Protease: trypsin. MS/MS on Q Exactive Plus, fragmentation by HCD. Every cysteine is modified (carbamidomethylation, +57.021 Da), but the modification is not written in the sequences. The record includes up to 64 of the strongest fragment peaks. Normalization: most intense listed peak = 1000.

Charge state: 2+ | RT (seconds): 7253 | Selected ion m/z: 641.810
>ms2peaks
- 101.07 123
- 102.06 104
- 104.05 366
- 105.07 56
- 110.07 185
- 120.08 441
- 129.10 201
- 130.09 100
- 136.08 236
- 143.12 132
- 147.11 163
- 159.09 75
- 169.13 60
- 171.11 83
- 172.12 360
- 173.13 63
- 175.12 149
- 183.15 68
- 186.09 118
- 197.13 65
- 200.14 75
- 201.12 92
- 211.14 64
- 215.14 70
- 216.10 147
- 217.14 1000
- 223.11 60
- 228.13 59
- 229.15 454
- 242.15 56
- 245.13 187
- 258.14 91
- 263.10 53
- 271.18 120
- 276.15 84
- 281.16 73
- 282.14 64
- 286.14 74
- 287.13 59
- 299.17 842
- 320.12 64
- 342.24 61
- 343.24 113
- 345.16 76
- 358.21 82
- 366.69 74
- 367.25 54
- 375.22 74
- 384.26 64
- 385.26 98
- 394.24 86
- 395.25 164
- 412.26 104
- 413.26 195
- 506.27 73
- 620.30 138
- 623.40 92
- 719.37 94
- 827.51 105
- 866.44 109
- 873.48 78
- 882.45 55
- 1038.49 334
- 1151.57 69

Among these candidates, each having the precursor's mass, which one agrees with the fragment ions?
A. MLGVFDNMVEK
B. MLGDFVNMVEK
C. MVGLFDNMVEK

B, which is MLGDFVNMVEK. b and y ions that find a matching peak: 8 for A, 10 for B and 6 for C.

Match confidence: near certain
Peak identities:
- 217.14: a2
- 120.08: immonium F
- 104.05: immonium M
- 1038.49: y9
- 129.10: y1-18
- 245.13: b2
- 147.11: y1
- 620.30: y5
- 866.44: y7
- 102.06: immonium E
- 130.09: y1-17
- 719.37: y6
- 258.14: y2-18
- 276.15: y2
- 345.16: internal-VNM
- 286.14: internal-LGD
- 375.22: y3
- 506.27: y4
- 1151.57: y10
- 320.12: internal-GDF